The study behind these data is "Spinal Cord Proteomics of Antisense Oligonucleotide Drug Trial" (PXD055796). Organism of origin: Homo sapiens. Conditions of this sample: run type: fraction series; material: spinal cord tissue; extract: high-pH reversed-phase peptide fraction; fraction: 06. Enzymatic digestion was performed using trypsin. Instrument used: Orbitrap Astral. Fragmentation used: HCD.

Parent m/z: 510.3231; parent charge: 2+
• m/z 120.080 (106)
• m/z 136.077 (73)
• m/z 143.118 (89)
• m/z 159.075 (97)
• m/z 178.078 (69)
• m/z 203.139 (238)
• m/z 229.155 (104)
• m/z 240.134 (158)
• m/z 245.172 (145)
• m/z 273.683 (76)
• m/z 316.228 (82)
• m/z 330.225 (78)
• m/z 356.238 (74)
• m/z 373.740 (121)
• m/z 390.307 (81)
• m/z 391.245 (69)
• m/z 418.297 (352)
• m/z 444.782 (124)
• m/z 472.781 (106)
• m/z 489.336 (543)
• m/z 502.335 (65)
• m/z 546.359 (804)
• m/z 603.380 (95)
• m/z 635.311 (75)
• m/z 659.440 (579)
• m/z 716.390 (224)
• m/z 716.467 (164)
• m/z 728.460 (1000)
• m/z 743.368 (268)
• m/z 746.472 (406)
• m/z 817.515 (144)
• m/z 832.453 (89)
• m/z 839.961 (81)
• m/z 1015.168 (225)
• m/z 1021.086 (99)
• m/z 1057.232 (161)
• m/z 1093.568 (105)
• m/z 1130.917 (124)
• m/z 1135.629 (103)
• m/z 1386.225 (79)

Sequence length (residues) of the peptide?
Residues: 8.

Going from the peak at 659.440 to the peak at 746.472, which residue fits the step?
Here the gap is 87.032, a match for serine (S) with its residue mass of 87.032.

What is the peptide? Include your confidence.
[TMTpro]-LAGLSAAL (prob. 0.99)

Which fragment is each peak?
[(728.460, "b5-H2O"), (546.359, "b3"), (659.440, "b4"), (489.336, "b2"), (746.472, "b5"), (418.297, "b1"), (203.139, "y2"), (817.515, "b6"), (159.075, "int SA"), (390.307, "a1")]

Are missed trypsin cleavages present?
No.

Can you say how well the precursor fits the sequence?
Calc. m/z 510.3246, error -3.0 ppm.

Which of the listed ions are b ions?
b1, b2, b3, b4, b5 and b6.

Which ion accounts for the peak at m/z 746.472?
That's b5 at m/z 746.472, in other words the first 5 residues (LAGLS), charge 1+.